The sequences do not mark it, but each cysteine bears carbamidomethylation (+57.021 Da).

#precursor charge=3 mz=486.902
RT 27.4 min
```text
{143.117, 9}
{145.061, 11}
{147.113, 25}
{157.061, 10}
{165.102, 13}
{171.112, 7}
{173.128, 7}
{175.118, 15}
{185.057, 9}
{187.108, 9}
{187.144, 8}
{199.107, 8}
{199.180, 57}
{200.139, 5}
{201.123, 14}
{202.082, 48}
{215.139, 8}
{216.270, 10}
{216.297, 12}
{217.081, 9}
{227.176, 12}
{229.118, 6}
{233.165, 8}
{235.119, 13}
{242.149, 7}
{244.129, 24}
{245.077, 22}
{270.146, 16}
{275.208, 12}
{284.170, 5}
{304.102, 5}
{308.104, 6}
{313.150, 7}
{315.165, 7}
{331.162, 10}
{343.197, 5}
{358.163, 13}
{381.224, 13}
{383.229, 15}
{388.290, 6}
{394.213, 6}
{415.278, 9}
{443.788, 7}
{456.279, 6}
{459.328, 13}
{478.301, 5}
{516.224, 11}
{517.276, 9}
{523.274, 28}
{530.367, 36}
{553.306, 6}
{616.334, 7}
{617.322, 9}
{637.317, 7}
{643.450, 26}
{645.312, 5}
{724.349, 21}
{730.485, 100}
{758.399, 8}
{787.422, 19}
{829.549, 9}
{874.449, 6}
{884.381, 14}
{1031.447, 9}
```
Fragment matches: y1 +R = 175.12; y4 +PNH = 523.27; y5 +N = 637.32; y6 +S = 724.35; y7 +C = 884.38; y8 +F = 1031.45; y8^2 = 516.22; b2 +SN = 202.08; b3 +I = 315.17; b2-NH3 = 185.06
Ranked matches:
1. SNIIFCSNPNHR - confident
Modifications: only the fixed ones
Monoisotopic mass: 1457.6834 Da
Share of listed intensity explained: 19%
Bonds covered: 8 of 11
Observed mass: 1457.684 Da
Residues the ladder does not order: S1-N2, P9-H11
Looks chimeric with: SGVSLAALKK, charge 2, m/z 487.31; its peaks: b2 = 145.06; y1 = 147.11; b3 = 244.13; y2 = 275.21; b4 = 331.16; y3 = 388.29; y4 = 459.33; y5 = 530.37; y6 = 643.45; y7 = 730.49; y8 = 829.55

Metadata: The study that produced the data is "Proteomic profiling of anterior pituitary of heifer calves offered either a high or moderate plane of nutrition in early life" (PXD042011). The sample under study is from Bos taurus. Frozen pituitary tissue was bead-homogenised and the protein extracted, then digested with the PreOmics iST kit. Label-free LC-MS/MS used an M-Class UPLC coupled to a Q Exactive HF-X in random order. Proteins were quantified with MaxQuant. Sample details: material: anterior pituitary; treatment: high plane of nutrition; time: 21 weeks of age. Enzyme used for proteolysis: trypsin. The method of fragmentation was HCD.